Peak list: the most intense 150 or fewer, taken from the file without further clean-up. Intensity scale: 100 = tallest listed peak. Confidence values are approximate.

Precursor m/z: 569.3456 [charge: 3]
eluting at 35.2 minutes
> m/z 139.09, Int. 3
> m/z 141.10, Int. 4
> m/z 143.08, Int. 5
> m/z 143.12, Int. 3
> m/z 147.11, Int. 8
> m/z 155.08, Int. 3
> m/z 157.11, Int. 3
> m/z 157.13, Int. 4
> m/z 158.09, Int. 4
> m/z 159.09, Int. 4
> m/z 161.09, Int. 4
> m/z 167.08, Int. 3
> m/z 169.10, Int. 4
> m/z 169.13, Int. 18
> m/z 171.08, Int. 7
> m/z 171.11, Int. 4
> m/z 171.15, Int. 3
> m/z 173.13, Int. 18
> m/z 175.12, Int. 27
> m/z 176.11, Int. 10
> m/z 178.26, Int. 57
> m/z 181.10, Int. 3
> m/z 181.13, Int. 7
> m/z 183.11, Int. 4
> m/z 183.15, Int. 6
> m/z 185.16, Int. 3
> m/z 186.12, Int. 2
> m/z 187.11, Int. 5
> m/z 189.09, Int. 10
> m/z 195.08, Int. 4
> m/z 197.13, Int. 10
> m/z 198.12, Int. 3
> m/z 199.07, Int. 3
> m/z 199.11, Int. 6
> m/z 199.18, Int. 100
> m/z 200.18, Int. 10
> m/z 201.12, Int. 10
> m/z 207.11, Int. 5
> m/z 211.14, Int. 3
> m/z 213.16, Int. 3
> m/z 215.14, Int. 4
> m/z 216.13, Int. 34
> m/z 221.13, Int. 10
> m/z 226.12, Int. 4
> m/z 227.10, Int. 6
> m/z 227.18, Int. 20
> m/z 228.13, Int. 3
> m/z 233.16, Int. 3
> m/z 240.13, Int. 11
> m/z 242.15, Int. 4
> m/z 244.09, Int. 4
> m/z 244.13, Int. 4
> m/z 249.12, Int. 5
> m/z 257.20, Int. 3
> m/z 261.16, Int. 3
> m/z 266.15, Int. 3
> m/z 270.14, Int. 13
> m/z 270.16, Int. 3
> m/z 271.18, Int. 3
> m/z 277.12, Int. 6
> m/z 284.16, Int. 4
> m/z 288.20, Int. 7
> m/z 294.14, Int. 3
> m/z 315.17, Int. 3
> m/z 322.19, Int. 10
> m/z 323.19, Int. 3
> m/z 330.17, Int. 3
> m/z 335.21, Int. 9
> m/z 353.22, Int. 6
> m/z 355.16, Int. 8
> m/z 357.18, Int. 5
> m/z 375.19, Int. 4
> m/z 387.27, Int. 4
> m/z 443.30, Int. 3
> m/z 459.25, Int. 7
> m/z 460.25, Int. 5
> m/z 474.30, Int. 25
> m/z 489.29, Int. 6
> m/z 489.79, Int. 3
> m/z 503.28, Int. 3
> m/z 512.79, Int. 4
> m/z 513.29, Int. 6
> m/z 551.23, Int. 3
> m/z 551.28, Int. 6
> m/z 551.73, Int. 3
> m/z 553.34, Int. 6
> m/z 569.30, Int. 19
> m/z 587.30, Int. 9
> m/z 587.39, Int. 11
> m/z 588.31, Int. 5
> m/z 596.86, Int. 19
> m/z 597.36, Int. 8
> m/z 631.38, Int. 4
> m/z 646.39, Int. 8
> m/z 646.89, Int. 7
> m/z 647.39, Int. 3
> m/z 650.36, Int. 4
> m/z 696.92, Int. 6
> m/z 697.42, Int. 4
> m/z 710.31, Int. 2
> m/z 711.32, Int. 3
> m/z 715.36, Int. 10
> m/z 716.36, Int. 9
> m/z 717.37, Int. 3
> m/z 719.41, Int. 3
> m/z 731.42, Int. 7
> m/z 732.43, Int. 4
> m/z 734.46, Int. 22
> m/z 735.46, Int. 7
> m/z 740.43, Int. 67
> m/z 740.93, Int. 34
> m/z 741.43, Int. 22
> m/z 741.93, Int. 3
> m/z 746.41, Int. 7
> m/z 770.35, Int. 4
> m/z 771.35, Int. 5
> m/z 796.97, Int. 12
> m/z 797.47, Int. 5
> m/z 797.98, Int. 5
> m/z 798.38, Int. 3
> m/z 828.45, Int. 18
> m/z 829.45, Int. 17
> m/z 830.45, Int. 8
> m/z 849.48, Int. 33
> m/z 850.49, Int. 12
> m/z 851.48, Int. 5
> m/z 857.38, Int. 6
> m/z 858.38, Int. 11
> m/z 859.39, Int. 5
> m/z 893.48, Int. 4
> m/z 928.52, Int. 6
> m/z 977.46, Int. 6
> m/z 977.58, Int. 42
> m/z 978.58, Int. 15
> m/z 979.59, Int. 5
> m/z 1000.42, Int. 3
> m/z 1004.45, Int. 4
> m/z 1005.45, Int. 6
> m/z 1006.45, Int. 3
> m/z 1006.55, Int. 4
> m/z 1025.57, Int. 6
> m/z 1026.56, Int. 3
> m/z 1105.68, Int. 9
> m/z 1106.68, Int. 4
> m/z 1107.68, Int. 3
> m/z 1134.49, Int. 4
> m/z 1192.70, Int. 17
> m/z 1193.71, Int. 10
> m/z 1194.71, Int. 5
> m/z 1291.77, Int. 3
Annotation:
* 199.18 = a(2)
* 740.43 = y(13) 2+
* 977.58 = y(8)
* 740.93 = y(13) 2+ M+1
* 216.13 = internal SK
* 849.48 = y(7)
* 175.12 = y(1)
* 474.30 = y(4)
* 734.46 = y(6)
* 741.43 = y(13) 2+ M+2
* 227.18 = b(2)
* 596.86 = y(10) 2+
* 173.13 = internal IS-CO
* 1192.70 = y(10)
* 978.58 = y(8) M+1
* 850.49 = y(7) M+1
* 796.97 = y(14) 2+
* 587.39 = y(5)
* 201.12 = internal IS
* 189.09 = internal ST
* 1193.71 = y(10) M+1
* 200.18 = a(2) M+1
* 1105.68 = y(9)
* 646.39 = y(11) 2+
* 597.36 = y(10) 2+ M+1
* 288.20 = y(2)
* 731.42 = y(13)-H2O 2+
* 171.08 = internal ST-H2O
* 646.89 = y(11) 2+ M+1
* 735.46 = y(6) M+1
* 696.92 = y(12) 2+
* 553.34 = y(9) 2+
* 489.29 = y(8) 2+
* 979.59 = y(8) M+2
* 1194.71 = y(10) M+2
* 797.98 = y(14) 2+ M+2
* 187.11 = internal VS
* 797.47 = y(14) 2+ M+1
* 161.09 = internal ST-CO
* 1106.68 = y(9) M+1
* 158.09 = y(1)-NH3
* 244.13 = internal KD
* 387.27 = y(3)
* 183.11 = internal IS-H2O
* 697.42 = y(12) 2+ M+1
* 169.10 = internal VS-H2O
* 375.19 = internal STVS
* 271.18 = y(2)-NH3
* 647.39 = y(11) 2+ M+2
* 185.16 = internal VL-CO
* 198.12 = internal SK-H2O
* 213.16 = internal VL
* 257.20 = internal KK
* 489.79 = y(8) 2+ M+1
* 261.16 = internal FI
* 233.16 = internal FI-CO
* 157.11 = y(1)-H2O
* 1107.68 = y(9) M+2
* 741.93 = y(13) 2+ M+3
* 443.30 = internal VSKK
* 1291.77 = y(11)
Matches:
1) LISTVSKKDFISVLR | almost certain
Molecular formula: C78H136N20O22
Calculated monoisotopic mass: 1705.0138 Da
Error: +0.7 ppm
Matched intensity: 58%
Bonds covered: 14 of 14
Protein match: RRP15-like protein (RRP15, Q9Y3B9)
Organism: Homo sapiens
Measured neutral mass: 1705.015 Da
Stretches of unproven order: none

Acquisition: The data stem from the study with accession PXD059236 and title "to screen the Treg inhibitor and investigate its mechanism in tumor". Species: Homo sapiens. Proteolysis: trypsin. Run on Orbitrap Fusion Lumos, fragmented with HCD.